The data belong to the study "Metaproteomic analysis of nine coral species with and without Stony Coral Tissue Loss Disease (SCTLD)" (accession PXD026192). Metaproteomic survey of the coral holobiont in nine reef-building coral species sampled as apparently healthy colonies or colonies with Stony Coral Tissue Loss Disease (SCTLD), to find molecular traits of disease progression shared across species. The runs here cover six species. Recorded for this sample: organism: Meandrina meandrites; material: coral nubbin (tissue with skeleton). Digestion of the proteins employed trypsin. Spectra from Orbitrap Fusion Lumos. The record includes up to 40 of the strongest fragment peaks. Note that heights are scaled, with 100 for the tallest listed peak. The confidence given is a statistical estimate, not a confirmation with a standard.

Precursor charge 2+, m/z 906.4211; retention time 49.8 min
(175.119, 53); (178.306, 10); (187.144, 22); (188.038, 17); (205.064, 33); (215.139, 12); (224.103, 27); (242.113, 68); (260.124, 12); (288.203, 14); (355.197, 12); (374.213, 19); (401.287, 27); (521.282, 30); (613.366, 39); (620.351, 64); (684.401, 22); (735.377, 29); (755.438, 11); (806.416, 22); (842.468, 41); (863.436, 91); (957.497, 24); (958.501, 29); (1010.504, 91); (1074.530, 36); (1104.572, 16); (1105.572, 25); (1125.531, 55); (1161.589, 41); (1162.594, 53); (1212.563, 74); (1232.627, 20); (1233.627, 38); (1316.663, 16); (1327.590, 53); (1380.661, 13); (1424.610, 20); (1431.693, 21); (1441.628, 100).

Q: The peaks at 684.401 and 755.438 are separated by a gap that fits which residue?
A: Observed difference: 71.037. Matching residue: alanine (A). Residue mass: 71.037.

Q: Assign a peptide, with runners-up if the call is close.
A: GM[Oxidation]LDM[Oxidation]AGFDSAAPDIIR
Probability correct: 99%

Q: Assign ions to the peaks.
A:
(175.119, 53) [y1]; (178.306, 10) [unknown]; (187.144, 22) [unknown]; (188.038, 17) [unknown]; (205.064, 33) [b2]; (215.139, 12) [unknown]; (224.103, 27) [unknown]; (242.113, 68) [unknown]; (260.124, 12) [unknown]; (288.203, 14) [y2]; (355.197, 12) [unknown]; (374.213, 19) [unknown]; (401.287, 27) [y3]; (521.282, 30) [unknown]; (613.366, 39) [y5]; (620.351, 64) [unknown]; (684.401, 22) [y6]; (735.377, 29) [unknown]; (755.438, 11) [y7]; (806.416, 22) [unknown]; (842.468, 41) [y8]; (863.436, 91) [unknown]; (957.497, 24) [y9]; (958.501, 29) [y9 isotope]; (1010.504, 91) [unknown]; (1074.530, 36) [unknown]; (1104.572, 16) [y10]; (1105.572, 25) [unknown]; (1125.531, 55) [unknown]; (1161.589, 41) [y11]; (1162.594, 53) [y11 isotope]; (1212.563, 74) [unknown]; (1232.627, 20) [y12]; (1233.627, 38) [unknown]; (1316.663, 16) [unknown]; (1327.590, 53) [unknown]; (1380.661, 13) [unknown]; (1424.610, 20) [unknown]; (1431.693, 21) [unknown]; (1441.628, 100) [unknown].

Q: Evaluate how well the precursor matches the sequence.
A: Computed m/z 906.4188, giving +2.6 ppm error.

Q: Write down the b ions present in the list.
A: b2.